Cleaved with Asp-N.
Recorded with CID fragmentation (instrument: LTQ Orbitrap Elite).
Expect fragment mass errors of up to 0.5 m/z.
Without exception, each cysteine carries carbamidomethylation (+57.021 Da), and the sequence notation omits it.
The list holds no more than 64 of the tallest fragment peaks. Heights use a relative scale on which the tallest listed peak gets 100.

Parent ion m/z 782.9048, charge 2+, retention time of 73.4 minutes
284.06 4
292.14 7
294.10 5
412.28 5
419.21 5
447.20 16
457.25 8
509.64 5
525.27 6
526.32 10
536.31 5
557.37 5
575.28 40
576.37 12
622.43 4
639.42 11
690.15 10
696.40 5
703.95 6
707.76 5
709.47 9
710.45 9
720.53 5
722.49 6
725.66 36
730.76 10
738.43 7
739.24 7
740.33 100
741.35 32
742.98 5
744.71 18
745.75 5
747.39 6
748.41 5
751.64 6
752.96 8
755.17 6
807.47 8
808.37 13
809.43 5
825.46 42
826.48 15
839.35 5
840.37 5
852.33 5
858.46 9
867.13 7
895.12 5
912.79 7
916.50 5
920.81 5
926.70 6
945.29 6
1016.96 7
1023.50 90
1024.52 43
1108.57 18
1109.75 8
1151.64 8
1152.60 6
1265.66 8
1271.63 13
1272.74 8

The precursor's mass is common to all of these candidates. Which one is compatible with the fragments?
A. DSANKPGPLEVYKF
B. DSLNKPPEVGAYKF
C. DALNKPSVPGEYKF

C (DALNKPSVPGEYKF).

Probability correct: 99%
Annotated peaks: y2 294.10; y3 457.25; b5-NH3 525.27; b6-NH3 622.43; b6 639.42; y12^2+ 690.15; y13^2+ 725.66; y6 740.33; y6 iso1 741.35; b8-H2O 807.47; b8-NH3 808.37; b8-NH3 iso1 809.43; b8 825.46; b8 iso1 826.48; y7 839.35; y9 1023.50; y9 iso1 1024.52; b11 1108.57; b11 iso1 1109.75; y10 1151.64; y10 iso1 1152.60; y11 1265.66; b12 1271.63; b12 iso1 1272.74